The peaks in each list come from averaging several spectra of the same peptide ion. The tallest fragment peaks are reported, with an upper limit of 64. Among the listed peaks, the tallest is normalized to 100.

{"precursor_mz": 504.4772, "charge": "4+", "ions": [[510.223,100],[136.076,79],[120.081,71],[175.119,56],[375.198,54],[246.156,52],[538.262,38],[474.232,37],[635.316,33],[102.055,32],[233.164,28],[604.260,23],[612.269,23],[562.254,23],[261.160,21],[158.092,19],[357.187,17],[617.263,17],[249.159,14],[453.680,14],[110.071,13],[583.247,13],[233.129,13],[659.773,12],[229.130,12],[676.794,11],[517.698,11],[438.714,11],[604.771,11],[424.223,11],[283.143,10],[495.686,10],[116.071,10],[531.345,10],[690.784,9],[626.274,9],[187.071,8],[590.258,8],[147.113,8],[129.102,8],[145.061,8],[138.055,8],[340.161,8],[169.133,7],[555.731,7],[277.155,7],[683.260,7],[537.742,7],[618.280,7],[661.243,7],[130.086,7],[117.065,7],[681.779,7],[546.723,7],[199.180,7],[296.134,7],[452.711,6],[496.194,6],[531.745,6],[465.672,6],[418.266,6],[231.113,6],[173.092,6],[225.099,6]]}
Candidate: LFYLISEDMTEPYEAR with a potassium ion in place of a proton (+37.956 Da) (unlocalised)
Certainty: 0.99
Runners-up: n/a
From protein: Toxin-antitoxin biofilm protein TabA (tabA, P0AF96)
Residues: 44-59
Matched peaks:
| m/z | ion |
|---|---|
| 136.08 | imm Y |
| 120.08 | imm F |
| 175.12 | y1+ |
| 375.20 | y3+ |
| 246.16 | y2+ |
| 538.26 | y4+ |
| 635.32 | y5+ |
| 102.06 | imm E |
| 233.16 | a2+ |
| 261.16 | b2+ |
| 158.09 | y1-NH3+ |
| 357.19 | y3-H2O+ |
| 249.16 | internal-YL-CO |
| 229.13 | y2-NH3+ |
| 424.22 | b3+ |
| 277.16 | internal-YL |
| 683.26 | y11++ |

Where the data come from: Sample source (organism): Escherichia coli. Precursor fragmentation: HCD.